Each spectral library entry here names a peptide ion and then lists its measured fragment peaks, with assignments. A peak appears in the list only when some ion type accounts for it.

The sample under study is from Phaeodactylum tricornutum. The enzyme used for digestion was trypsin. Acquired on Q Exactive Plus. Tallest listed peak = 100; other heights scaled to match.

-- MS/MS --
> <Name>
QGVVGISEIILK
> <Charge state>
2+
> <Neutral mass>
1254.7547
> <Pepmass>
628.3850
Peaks
101.071: 27 = a(1)
102.055: 9 = Imm-E
129.102: 52 = y(1)-H2O
130.086: 22 = y(1)-NH3
147.112: 46 = y(1)
158.092: 13 = a(2)
168.076: 35 = b(2)-H2O
169.060: 11 = b(2)-NH3
173.128: 9 = int(IS-CO)
186.087: 60 = b(2)
199.180: 9 = int(II-CO)
201.123: 10 = int(IS)
217.081: 11 = int(SE)
227.175: 8 = int(II)
242.186: 9 = y(2)-H2O
257.161: 11 = a(3)
260.196: 39 = y(2)
267.145: 23 = b(3)-H2O
268.128: 46 = b(3)-NH3
285.155: 100 = b(3)
330.165: 25 = int(ISE)
366.213: 12 = b(4)-H2O
367.195: 15 = b(4)-NH3
373.279: 31 = y(3)
387.186: 19 = int(GISE)
424.217: 27 = b(5)-NH3
443.250: 18 = int(ISEI)
486.362: 16 = y(4)
619.378: 27 = parent-H2O++
702.438: 41 = y(6)
752.390: 23 = b(8)-H2O
815.525: 12 = y(7)
865.474: 23 = b(9)-H2O
872.543: 80 = y(8)
971.612: 41 = y(9)
978.561: 17 = b(10)-H2O
Assignment confidence: confident, 99%

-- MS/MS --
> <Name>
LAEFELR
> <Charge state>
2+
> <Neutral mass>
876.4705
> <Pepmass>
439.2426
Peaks
84.045: 2 = Imm-E-H2O
86.097: 100 = Imm-L/I
102.055: 5 = Imm-E
120.081: 5 = Imm-F
157.133: 29 = a(2)
158.092: 3 = y(1)-NH3
173.091: 2 = int(AE-CO)
175.119: 12 = y(1)
185.128: 16 = b(2)
201.087: 2 = int(AE)
249.123: 1 = int(EF-CO)
259.108: 1 = int(EF-H2O)
271.176: 3 = y(2)-NH3
277.118: 2 = int(EF)
288.202: 15 = y(2)
417.244: 4 = y(3)
564.312: 13 = y(4)
675.344: 3 = y(5)-H2O
693.354: 19 = y(5)
764.391: 15 = y(6)
Assignment confidence: confident, 99%

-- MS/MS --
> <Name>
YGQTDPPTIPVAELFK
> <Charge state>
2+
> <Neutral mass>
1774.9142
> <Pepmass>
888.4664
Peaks
129.102: 25 = y(1)-H2O
130.086: 8 = y(1)-NH3
136.075: 54 = Imm-Y
147.112: 14 = y(1)
169.133: 6 = int(PV-CO)
171.112: 6 = int(VA)
181.097: 5 = int(PT-H2O)
185.092: 8 = int(DP-CO)
186.087: 22 = int(GQ)
197.128: 6 = int(PV)
199.107: 6 = int(PT)
212.103: 11 = int(QT-H2O)
213.087: 11 = int(DP)
215.138: 7 = int(TI)
221.092: 19 = b(2)
230.113: 8 = int(QT)
268.165: 7 = int(PVA)
269.123: 10 = int(GQT-H2O)
287.135: 5 = int(GQT)
294.180: 17 = y(2)
296.160: 7 = int(PPT)
321.155: 8 = a(3)
327.129: 12 = int(QTD-H2O)
345.139: 10 = int(QTD)
349.150: 31 = b(3)
381.248: 8 = int(IPVA)
397.208: 17 = int(PVAE)
402.162: 9 = int(GQTD)
407.263: 10 = y(3)
409.244: 21 = int(PPTI)
432.188: 9 = b(4)-H2O
450.195: 9 = b(4)
510.291: 17 = int(PVAEL)
536.306: 7 = y(4)
547.213: 12 = b(5)-H2O
548.199: 9 = b(5)-NH3
557.829: 6 = y(10)++
565.222: 16 = b(5)
605.360: 7 = int(PPTIPV)
606.354: 45 = y(11)++
657.358: 9 = int(PVAELF)
803.465: 78 = y(7)
916.548: 8 = y(8)
973.459: 8 = b(9)
1017.594: 9 = y(9)
1114.650: 23 = y(10)
1193.682: 8 = y(11)-H2O
1211.701: 100 = y(11)
1326.738: 5 = y(12)
Assignment confidence: confident, 99%